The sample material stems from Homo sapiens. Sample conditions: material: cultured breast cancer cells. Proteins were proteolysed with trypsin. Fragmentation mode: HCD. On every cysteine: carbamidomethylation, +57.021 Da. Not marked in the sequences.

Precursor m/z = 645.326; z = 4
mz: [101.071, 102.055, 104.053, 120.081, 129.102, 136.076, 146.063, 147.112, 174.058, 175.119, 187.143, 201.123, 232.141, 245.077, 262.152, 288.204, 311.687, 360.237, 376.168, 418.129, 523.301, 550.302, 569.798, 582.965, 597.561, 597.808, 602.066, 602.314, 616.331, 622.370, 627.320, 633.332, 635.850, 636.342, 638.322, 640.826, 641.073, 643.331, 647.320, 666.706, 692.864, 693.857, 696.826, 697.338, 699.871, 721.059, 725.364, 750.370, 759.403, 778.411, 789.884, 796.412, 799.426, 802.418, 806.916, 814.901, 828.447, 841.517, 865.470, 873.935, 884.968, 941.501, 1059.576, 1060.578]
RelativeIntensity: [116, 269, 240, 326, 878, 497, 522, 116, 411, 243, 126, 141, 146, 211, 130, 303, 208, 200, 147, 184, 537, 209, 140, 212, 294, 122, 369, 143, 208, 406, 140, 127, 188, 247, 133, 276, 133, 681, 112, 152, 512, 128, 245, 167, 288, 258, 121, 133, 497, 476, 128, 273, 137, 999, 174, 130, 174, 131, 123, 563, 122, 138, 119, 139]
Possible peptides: {"(ac)-MEDYTKIEKIGEGTYGVVYKGR": 0.99}
Modified residues: acetylation on the N-terminus
Elemental formula: C115H180N28O37S
Intensity explained: 53%
Cleavages seen: 13 of 21
Protein match: Cyclin-dependent kinase 1 (CDK1, P06493)
Taxon: Homo sapiens
Observed mass: 2577.275 Da
Marked peaks: imm(E) = 102.055 | imm(M) = 104.053 | imm(Y) = 136.076 | a1 = 146.063 | b1 = 174.058 | y1 = 175.119 | y2 = 232.141 | internal ED = 245.077 | y4^2+ = 262.152 | y5^2+ = 311.687 | y3 = 360.237 | b3 = 418.129 | y4 = 523.301 | y10^2+ = 550.302 | y21^4+ = 602.066 | y21^4+ isotope = 602.314 | y5 = 622.370 | b10-H2O^2+ = 638.322 | parent-H2O^4+ = 640.826 | parent-NH3^4+ = 641.073 | y12^2+ = 643.331 | b10^2+ = 647.320 | y18^3+ = 666.706 | y13^2+ = 699.871 | y19^3+ = 721.059 | y20^3+ = 759.403 | y21^3+ = 802.418 | y15^2+ = 828.447